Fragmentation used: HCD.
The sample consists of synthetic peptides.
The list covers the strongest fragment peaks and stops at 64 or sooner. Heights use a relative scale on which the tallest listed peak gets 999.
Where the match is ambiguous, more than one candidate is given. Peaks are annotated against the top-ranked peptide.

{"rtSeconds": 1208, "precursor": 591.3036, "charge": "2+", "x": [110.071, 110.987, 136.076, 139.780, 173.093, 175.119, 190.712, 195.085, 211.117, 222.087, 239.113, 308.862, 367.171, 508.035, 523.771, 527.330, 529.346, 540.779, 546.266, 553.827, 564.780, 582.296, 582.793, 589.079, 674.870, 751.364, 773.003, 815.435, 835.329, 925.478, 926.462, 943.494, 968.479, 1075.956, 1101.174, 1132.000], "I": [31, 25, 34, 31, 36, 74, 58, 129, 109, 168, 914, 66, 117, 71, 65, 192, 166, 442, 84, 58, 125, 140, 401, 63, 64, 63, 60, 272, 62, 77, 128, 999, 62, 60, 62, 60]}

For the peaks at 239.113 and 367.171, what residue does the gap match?
Peak-to-peak difference 128.058; matches glutamine (Q), residue mass 128.059.

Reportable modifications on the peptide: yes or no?
No, none.

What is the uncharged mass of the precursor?
1180.593 Da; that is (m/z − 1.00728) times 2.

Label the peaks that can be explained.
mz,ion
943.494,y8
239.113,b2
540.779,y9 2+
582.793,prec-NH3 2+
815.435,y7
529.346,y4
582.296,prec-H2O 2+
926.462,y8-NH3
367.171,b3
211.117,a2
925.478,y8-H2O
175.119,y1
110.071,immonium H

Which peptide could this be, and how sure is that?
THQNGDLQIR
Probability: 0.99
Close rivals: none found

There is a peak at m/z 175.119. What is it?
The ion at m/z 175.119 is y1, corresponding to the last residue (R), charge 1+.

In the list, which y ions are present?
y1, y4, y7, y8 and y9.